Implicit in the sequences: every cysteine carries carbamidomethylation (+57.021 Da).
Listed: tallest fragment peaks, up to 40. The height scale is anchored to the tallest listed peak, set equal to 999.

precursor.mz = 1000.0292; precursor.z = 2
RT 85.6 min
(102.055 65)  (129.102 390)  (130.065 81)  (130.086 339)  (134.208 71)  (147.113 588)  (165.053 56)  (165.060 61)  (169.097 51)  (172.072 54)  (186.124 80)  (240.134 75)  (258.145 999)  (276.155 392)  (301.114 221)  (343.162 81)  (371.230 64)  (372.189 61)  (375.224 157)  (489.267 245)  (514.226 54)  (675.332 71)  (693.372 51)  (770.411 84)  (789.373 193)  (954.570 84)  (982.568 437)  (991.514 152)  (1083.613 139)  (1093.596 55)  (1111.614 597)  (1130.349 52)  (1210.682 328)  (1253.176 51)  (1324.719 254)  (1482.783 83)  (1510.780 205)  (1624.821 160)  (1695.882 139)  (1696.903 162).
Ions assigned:
y1 +K	147.113
y2 +E	276.155
y3 +V	375.224
y4 +N	489.267
y6 +GE	675.332
y7 +N	789.373
y12^2	693.372
b3 +SGL	258.145
b4 +L	371.230
b8	770.411
b10 +LV	982.568
b11 +E	1111.614
b12 +V	1210.682
b13 +N	1324.719
b15 +GE	1510.780
b16 +N	1624.821
y1-H2O	129.102
y1-NH3	130.086
b3-H2O	240.134
b11-H2O	1093.596
a10	954.570
a11	1083.613
a15	1482.783
precursor-NH3^2	991.514
internal-NG	172.072
internal-NGE	301.114
internal-EVN	343.162
immonium E	102.055
Likeliest peptide: SGLLAGDRLVEVNGENVEK
Confidence: firm, 99%
Runners-up: none found
Elemental formula: C84H143N25O31 | Calculated monoisotopic mass: 1998.0382 Da | Share of listed intensity explained: 88%

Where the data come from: The origin of the sample is Mus musculus. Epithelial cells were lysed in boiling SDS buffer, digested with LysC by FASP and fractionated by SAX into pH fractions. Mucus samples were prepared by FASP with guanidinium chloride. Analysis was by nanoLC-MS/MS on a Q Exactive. Sample conditions: fraction: SAX fraction pH 11. Fragmentation type: HCD.